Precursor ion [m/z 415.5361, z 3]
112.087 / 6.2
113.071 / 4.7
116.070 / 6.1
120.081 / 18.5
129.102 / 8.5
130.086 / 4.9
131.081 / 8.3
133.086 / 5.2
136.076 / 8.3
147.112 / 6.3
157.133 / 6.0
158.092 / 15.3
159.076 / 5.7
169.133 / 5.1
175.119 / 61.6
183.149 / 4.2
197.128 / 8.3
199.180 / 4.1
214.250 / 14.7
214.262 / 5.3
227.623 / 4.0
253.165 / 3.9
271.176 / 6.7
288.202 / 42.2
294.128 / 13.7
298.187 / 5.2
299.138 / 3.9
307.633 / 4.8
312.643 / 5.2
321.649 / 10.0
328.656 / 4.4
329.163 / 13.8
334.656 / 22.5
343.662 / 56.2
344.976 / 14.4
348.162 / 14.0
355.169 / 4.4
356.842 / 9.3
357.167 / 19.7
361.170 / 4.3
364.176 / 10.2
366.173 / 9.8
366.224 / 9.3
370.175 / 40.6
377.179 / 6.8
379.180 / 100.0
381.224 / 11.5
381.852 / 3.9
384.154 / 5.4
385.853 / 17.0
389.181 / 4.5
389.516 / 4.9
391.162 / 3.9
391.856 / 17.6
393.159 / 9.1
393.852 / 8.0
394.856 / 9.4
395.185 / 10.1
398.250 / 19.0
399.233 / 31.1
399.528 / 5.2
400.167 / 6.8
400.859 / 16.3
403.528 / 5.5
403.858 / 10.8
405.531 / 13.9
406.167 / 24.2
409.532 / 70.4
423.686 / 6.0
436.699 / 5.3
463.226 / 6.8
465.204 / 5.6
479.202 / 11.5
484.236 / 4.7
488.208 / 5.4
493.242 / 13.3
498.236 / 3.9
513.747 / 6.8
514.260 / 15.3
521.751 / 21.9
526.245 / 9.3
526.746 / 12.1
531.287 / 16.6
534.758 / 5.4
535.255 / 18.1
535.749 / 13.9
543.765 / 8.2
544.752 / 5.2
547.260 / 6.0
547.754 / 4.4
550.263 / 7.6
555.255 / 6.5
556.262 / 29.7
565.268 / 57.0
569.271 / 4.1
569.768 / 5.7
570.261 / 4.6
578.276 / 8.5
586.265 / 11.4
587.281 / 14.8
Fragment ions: y1 175.119, y2 288.202, y5²⁺ 334.656, y7²⁺ 436.699, y8²⁺ 493.242, y8³⁺ 329.163, y9²⁺ 543.765, y10²⁺ 587.281, y10³⁺ 391.856, b2 159.076, y1-NH3 158.092, y2-NH3 271.176, y3-H2O 398.250, y3-NH3 399.233, y8-H2O²⁺ 484.236, y9-H2O²⁺ 534.758, y9-NH3²⁺ 535.255, y10-H2O²⁺ 578.276, a2 131.081, prec-H2O³⁺ 409.532, immonium R-NH3 112.087, immonium F 120.081
Candidate: ASTLGFVDQLR + a calcium ion in place of two protons (+37.947 Da) (site open) (prob. 0.90)
Observed mass: 1243.586 Da

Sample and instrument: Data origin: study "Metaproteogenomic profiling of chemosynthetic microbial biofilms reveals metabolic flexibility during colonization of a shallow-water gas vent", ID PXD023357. Sample details: organism: microbial mat metagenome (Epsilon- and Gammaproteobacteria); material: filamentous microbial biofilm; setting: shallow-water marine gas vent, about 3 m depth; extract: total protein, Laemmli buffer and urea, in-gel trypsin digest; method: label-free nanoLC-MS/MS, C18, Q Exactive HF, data-dependent acquisition. Protein cleavage by trypsin.